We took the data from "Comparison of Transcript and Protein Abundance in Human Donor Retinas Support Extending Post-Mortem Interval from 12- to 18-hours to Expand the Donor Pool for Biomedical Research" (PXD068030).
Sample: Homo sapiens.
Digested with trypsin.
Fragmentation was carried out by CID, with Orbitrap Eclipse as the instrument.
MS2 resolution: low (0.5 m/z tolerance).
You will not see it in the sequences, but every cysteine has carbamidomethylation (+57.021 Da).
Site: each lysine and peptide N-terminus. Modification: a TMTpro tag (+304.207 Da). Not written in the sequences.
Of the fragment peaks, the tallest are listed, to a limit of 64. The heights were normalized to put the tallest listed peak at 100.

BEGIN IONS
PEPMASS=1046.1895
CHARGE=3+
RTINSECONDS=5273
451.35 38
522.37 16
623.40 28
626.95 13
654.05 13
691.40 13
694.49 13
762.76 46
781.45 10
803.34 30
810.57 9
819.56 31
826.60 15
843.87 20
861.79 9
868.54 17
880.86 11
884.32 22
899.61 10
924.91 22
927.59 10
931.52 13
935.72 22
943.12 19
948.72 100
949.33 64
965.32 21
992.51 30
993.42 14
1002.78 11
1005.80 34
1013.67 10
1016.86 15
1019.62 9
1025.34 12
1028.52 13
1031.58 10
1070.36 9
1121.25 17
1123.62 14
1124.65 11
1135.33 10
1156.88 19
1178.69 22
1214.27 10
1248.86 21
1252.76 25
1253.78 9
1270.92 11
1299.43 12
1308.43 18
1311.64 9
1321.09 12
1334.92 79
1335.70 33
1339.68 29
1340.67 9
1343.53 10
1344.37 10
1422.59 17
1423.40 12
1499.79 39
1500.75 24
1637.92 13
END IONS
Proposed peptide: CIISTIMESCPSTSSFYSSATAK - confident
Chemical formula: C122[13C]14H220N28[15N]4O45S3 | Calculated monoisotopic mass: 3135.5424 Da | Precursor mass error: +1.4 ppm | Intensity explained: 45% | Protein: E3 ubiquitin-protein ligase HUWE1 (HUWE1, Q7Z6Z7) | Protein's organism: Homo sapiens | Observed mass: 3135.547 Da | Termini: one end was not made by the enzyme | Residues whose order the peaks leave open: C1-I3, S4-I6, P11-S15
Fragment ions:
mz,ion
1334.92,b22-H2O^2
1499.79,b10
451.35,y1
819.56,y13^2
992.51,b6
1339.68,b9
623.40,y3
1252.76,b8
1500.75,b10+i
1178.69,y8
943.12,y15^2
1308.43,b21^2
868.54,y6
522.37,y2
1123.62,b7
993.42,b6+i
691.40,b3
1637.92,y13
694.49,y4
1124.65,b7+i
927.59,b14-H2O^2
1135.33,b17^2
781.45,y5
1343.53,b22^2
899.61,y14^2
1031.58,y7
1340.67,b9+i
1253.78,b8+i
810.57,y13-H2O^2